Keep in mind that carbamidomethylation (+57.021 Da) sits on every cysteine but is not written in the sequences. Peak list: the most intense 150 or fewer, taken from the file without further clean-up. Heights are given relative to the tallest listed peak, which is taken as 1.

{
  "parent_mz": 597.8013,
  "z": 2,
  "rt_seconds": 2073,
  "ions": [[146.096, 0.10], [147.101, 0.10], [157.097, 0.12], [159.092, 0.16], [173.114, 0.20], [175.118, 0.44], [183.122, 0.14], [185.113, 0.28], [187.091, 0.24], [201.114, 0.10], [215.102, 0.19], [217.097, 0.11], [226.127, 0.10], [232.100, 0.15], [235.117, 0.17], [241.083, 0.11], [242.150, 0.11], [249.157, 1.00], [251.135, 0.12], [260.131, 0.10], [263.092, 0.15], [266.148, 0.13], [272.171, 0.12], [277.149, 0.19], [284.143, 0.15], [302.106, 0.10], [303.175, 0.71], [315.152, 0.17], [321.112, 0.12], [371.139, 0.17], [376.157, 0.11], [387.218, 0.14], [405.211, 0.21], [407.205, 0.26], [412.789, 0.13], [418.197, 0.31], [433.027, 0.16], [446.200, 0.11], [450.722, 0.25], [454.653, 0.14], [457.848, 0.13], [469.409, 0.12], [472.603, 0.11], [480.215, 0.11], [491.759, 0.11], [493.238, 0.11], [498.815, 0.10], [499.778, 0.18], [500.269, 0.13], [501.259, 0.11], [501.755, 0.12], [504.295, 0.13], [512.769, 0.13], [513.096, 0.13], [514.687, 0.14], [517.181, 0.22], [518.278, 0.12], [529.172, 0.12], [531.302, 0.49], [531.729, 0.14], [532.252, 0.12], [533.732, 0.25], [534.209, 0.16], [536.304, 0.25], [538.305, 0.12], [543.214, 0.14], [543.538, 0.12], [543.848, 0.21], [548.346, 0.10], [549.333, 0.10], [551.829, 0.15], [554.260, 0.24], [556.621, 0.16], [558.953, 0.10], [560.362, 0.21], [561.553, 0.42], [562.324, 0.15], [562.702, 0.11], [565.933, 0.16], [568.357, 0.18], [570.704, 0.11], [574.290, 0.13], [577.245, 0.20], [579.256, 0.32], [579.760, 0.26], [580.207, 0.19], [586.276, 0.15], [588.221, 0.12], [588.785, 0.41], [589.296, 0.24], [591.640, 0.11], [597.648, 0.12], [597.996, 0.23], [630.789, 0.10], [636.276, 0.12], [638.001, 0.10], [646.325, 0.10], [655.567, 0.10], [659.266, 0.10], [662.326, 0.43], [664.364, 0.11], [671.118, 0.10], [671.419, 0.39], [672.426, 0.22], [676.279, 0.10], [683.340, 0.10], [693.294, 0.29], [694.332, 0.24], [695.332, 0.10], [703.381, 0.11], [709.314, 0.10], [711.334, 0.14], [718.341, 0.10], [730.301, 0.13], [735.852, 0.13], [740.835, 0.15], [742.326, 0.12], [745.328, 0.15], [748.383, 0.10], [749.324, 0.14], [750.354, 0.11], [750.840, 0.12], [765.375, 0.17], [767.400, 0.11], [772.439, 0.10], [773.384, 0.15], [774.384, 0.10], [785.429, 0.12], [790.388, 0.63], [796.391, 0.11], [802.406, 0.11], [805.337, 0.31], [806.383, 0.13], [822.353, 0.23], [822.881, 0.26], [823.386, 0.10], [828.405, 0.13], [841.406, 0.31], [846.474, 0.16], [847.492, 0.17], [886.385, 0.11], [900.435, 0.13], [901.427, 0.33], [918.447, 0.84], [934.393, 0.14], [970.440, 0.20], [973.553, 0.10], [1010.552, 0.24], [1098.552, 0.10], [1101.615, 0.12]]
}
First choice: YIQQMLDQR
Confidence: confident
Runners-up: none found
Modifications: none; Theoretical neutral mass: 1193.5863 Da; Share of listed intensity explained: 23%; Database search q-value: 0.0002; Protein: Micronemal protein 1 (MIC1, O00834); Organism: Toxoplasma gondii; Residues whose order the peaks leave open: Y1-I2
Assigned peaks: y1+ +R (175.118) | y2+ +Q (303.175) | y3+ +D (418.197) | y4++ +L (266.148) | y5+ +M (662.326) | y6+ +Q (790.388) | y7+ +Q (918.447) | b2+ +YI (277.149) | b3+ +Q (405.211) | y7-H2O+ (900.435) | y7-NH3+ (901.427) | y7-H2O++ (450.722) | a2+ (249.157) | precursor-H2O++ (588.785) | precursor-NH3++ (589.296)

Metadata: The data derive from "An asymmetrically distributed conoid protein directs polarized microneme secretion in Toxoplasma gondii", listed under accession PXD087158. Sample origin: Toxoplasma gondii ME49. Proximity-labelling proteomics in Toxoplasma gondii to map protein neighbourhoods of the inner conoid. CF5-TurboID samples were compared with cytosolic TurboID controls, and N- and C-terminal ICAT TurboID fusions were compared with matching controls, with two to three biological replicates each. Sample details: extract: streptavidin enrichment of biotinylated proteins, in-gel tryptic digest. The peptides come from proteins digested with trypsin.